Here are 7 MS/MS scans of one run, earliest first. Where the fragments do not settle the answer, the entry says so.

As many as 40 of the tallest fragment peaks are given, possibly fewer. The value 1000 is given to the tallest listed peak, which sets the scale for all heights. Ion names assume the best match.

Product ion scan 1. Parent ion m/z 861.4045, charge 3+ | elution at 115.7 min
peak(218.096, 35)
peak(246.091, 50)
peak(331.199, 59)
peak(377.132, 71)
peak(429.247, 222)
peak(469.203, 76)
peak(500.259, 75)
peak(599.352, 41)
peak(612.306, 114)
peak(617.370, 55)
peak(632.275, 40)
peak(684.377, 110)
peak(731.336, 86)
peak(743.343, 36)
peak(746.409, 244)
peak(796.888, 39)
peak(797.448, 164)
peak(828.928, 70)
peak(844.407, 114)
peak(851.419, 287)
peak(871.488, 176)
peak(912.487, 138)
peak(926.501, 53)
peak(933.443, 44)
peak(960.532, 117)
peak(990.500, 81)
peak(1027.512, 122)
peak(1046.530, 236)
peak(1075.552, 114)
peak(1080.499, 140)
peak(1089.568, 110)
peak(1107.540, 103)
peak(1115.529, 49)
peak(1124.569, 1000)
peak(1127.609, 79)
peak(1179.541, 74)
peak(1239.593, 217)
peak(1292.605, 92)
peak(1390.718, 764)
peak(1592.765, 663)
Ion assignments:
mz,ion
500.259,y4
684.377,y6 +AL
912.487,y8 +DL
1027.512,y9 +D
1124.569,y10 +P
1239.593,y11 +D
1592.765,y14 +PQQ
796.888,y14++
246.091,b2 +NM
377.132,b3 +M
1107.540,y10-NH3
218.096,a2
469.203,int. PQQD
Proposed peptide: NMMPEISNAPQQDPDDLALSTHR via the M+2 peak
Chance of being right: 85%
Other contenders: NMMPEISN(deam)APQQDPDDLALSTHR via the M+1 peak - 5%
The 1 Da shift has two readings: isotope or deamidation.
PTMs: none
Bond coverage: 9 of 22
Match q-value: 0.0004
Protein match: Holocytochrome c-type synthase (BN1205_014500, B9PY27)
Species: Toxoplasma gondii

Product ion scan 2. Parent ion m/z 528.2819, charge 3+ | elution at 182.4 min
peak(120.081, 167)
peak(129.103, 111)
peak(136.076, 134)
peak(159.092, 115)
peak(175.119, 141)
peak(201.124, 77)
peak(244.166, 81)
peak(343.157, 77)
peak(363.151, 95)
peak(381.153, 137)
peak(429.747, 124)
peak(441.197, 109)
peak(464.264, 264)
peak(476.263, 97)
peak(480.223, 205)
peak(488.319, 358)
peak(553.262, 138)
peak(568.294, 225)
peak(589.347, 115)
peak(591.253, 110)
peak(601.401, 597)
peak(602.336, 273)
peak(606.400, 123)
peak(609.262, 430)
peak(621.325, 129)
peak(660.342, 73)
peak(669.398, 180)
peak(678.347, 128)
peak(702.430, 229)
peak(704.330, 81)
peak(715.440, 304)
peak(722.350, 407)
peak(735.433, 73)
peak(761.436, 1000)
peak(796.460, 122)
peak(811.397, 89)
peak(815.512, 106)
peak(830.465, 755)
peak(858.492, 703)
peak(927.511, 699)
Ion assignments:
mz,ion
175.119,y1 +R
488.319,y4 +SLL
601.401,y5 +L
761.436,y6 +C(cam)
858.492,y7 +P
429.747,y7++
381.153,b3 +EHN
480.223,b4 +V
609.262,b5 +E
722.350,b6 +L
591.253,b5-H2O
704.330,b6-H2O
201.124,int. LS
Proposed peptide: EHNVELPC(cam)LSLLR via the M+3 peak
Chance of being right: 99%
Other contenders: none
PTMs: carbamidomethylation on C8
Bond coverage: 8 of 12
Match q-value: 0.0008
Protein match: Putative nucleoporin FG repeat region protein (BN1205_098490, A0A125YJZ0)
Species: Toxoplasma gondii

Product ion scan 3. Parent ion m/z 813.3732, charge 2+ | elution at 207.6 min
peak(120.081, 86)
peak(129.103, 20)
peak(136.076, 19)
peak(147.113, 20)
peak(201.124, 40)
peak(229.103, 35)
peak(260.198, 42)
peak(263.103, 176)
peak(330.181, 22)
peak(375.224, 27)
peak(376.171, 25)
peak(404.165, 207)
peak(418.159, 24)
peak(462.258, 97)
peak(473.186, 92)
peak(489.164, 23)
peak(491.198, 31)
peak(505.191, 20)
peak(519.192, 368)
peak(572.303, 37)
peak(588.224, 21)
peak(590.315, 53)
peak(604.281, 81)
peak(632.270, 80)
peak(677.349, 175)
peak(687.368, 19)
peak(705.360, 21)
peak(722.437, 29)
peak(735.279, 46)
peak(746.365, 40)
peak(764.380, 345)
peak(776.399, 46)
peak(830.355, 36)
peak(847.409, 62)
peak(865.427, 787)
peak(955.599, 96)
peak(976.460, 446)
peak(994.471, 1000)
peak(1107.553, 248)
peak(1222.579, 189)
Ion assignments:
mz,ion
147.113,y1 +K
260.198,y2 +L
375.224,y3 +D
462.258,y4 +S
590.315,y5 +Q
677.349,y6 +S
764.380,y7 +S
865.427,y8 +T
994.471,y9 +E
1107.553,y10 +I
1222.579,y11 +D
404.165,b3 +C(pyrocam)LF
519.192,b4 +D
632.270,b5 +I
129.103,y1-H2O
572.303,y5-H2O
746.365,y7-H2O
976.460,y9-H2O
229.103,a2
376.171,a3
491.198,a4
604.281,a5
263.103,int. FD
418.159,int. SQSD
120.081,immonium F
Proposed peptide: C(pyrocam)LFDIETSSQSDLK
Chance of being right: 70%
Other contenders: none

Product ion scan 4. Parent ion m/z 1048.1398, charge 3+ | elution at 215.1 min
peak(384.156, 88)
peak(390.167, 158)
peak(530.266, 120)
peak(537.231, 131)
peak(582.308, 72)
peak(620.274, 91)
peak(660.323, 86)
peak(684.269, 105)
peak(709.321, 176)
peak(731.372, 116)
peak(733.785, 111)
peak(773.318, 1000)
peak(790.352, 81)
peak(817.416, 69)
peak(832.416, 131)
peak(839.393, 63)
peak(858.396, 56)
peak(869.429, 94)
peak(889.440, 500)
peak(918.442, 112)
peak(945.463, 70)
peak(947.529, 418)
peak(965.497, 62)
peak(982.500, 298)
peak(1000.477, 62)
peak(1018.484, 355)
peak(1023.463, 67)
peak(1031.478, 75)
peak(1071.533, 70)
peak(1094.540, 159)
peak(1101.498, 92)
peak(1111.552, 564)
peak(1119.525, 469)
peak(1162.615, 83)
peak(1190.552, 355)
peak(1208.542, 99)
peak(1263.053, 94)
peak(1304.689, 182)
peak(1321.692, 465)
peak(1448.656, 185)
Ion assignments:
mz,ion
660.323,y6
731.372,y7 +A
832.416,y8 +T
889.440,y9 +G
1018.484,y10 +E
1119.525,y11 +T
1190.552,y12 +A
1448.656,y14 +EE
733.785,b15++
1000.477,y10-H2O
1101.498,y11-H2O
Proposed peptide: EGDGGAPHGEETAEELLEEATEGTAEGEGIR via the M+2 peak
Chance of being right: 90%
Other contenders: none
PTMs: none
Bond coverage: 9 of 30
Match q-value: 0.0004
Protein match: Uncharacterized protein (BN1205_031080, B9QN82)
Species: Toxoplasma gondii

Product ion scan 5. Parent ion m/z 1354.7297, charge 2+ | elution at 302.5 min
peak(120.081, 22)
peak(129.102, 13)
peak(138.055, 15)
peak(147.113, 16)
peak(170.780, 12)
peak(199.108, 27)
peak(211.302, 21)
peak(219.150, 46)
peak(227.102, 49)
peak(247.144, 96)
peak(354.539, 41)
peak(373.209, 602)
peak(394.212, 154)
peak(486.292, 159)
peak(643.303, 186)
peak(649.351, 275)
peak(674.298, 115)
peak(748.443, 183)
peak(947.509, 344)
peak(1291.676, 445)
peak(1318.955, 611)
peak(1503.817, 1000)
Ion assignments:
mz,ion
147.113,y1 +K
373.209,y3 +PE
486.292,y4 +L
649.351,y5 +Y
947.509,y9
1503.817,y14
247.144,b2 +VF
394.212,b3 +F
129.102,y1-H2O
219.150,a2
199.108,int. PE-CO
227.102,int. PE
120.081,immonium F
Proposed peptide: VFFLGPSNTLQVIDQTGAAVYLPEK via the M+1 peak
Chance of being right: 85%
Other contenders: none
PTMs: none
Bond coverage: 8 of 24
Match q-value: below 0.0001

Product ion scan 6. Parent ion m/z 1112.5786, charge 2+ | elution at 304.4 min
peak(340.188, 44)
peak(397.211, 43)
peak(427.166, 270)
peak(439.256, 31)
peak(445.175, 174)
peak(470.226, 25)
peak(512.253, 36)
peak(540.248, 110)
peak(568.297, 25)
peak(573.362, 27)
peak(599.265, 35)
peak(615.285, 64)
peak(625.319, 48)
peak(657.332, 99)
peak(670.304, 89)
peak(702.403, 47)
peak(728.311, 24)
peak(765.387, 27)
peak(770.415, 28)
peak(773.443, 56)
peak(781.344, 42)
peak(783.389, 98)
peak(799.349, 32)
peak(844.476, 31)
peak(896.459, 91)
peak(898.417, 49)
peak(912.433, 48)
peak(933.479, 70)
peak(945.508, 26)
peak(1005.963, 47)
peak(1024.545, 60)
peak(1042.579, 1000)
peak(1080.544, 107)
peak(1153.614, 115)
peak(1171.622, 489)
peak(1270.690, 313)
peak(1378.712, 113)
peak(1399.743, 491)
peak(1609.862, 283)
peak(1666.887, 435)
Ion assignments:
mz,ion
573.362,y5
702.403,y6 +E
773.443,y7 +A
844.476,y8 +A
1042.579,y10 +PT
1171.622,y11 +E
1270.690,y12 +V
1399.743,y13 +E
1609.862,y15 +PI
1666.887,y16 +G
445.175,b4
615.285,b6 +LG
1153.614,y11-H2O
427.166,b4-H2O
540.248,b5-H2O
340.188,int. PIE
397.211,int. GPIE
439.256,int. PIEV
470.226,int. PTAAE
568.297,int. PIEVE
599.265,int. PTAAEE
Proposed peptide: C(pyrocam)SITLGPIEVEPTAAEEALLK
Chance of being right: 70%
Other contenders: none

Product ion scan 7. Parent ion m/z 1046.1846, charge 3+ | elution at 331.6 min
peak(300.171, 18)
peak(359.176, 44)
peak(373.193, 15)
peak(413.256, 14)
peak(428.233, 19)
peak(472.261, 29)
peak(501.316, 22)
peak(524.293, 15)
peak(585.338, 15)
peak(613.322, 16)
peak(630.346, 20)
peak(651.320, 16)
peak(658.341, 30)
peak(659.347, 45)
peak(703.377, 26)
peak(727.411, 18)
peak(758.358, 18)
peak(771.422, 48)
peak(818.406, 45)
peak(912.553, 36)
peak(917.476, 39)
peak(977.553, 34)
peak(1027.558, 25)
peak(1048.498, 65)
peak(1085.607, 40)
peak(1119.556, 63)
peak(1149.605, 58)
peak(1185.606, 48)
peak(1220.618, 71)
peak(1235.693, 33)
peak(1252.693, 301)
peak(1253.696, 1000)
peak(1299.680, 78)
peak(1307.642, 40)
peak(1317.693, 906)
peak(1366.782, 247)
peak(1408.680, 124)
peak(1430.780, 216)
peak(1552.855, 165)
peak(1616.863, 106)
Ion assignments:
mz,ion
501.316,y5
703.377,y7 +SD
818.406,y8 +D
917.476,y9 +V
1048.498,y10 +M
1119.556,y11 +A
1220.618,y12 +T
1307.642,y13 +S
1408.680,y14 +T
651.320,b11++
758.358,b13++ +VD
Proposed peptide: ESNPQKPEFMLVDLVTSTAMVDSDGGIVR via the M+1 peak
Chance of being right: 90%
Other contenders: none
PTMs: none
Bond coverage: 11 of 28
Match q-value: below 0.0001
Protein match: Uncharacterized protein (BN1205_106920, B9QM74)
Species: Toxoplasma gondii

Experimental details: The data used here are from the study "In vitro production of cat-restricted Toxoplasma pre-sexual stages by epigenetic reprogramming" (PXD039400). Species in the dataset: Homo sapiens and Toxoplasma gondii RH. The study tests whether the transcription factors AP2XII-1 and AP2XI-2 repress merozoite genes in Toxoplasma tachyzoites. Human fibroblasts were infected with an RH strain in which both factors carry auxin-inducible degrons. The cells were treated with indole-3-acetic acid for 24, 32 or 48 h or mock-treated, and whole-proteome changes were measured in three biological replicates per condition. Conditions of this sample: strain: RH AP2XII-1 mAID / AP2XI-2 mAID; material: infected human foreskin fibroblast cells; genotype: AP2XII-1 and AP2XI-2 conditional double knockdown (auxin-inducible degron); treatment: indole-3-acetic acid (AP2 depletion); time: 48 h; medium: DMEM with 10% fetal bovine serum. enzyme=trypsin. The spectra were recorded on Q Exactive HF.